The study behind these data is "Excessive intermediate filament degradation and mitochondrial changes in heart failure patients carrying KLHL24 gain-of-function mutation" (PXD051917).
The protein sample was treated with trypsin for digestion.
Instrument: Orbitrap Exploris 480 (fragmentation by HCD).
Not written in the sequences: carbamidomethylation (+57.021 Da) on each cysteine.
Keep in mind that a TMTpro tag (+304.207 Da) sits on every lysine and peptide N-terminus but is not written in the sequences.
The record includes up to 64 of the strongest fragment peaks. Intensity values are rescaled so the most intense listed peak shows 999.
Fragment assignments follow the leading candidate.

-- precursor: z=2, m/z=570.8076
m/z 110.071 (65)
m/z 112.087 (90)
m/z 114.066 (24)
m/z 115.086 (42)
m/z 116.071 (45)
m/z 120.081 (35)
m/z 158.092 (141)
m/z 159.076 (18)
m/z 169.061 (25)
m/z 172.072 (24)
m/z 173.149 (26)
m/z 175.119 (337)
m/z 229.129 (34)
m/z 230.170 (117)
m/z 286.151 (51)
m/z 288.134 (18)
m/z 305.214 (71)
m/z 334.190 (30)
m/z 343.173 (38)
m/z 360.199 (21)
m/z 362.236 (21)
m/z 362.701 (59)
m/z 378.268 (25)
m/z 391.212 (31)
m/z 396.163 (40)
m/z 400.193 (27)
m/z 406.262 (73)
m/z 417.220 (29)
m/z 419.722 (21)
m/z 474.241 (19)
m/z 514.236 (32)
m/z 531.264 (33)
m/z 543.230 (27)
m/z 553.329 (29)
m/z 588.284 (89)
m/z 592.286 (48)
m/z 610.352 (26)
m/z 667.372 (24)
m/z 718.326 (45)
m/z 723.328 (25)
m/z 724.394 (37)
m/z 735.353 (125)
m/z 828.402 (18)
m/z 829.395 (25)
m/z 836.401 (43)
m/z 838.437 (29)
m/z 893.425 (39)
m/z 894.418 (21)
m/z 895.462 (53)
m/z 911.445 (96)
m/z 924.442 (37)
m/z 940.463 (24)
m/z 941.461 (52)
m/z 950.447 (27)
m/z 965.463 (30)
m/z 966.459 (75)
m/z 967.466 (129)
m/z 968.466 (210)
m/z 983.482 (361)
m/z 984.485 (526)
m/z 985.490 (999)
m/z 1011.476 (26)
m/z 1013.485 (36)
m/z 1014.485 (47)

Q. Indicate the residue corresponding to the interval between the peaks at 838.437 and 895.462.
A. Difference 57.025, in line with glycine (G) (residue mass 57.021).

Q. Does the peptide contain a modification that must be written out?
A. Nope.

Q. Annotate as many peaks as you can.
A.
ion	m/z
y1 +R	175.119
y4 +GGA	360.199
y5 +G	417.220
y6 +G	474.241
y7 +G	531.264
y8 +G	588.284
y9 +F	735.353
b1 +T	406.262
b2 +F	553.329
b3 +G	610.352
b4 +G	667.372
b5 +G	724.394
b7 +GG	838.437
b8 +G	895.462
y1-17	158.092
y2-17	229.129
y3-17	286.151
y4-17	343.173
y5-17	400.193
y7-17	514.236
y9-17	718.326
a1	378.268
int GGG	172.072
immonium R-17	112.087
immonium F	120.081
intact tag	305.214

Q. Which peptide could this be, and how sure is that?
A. TFGGGGGGAR (prob. 99%)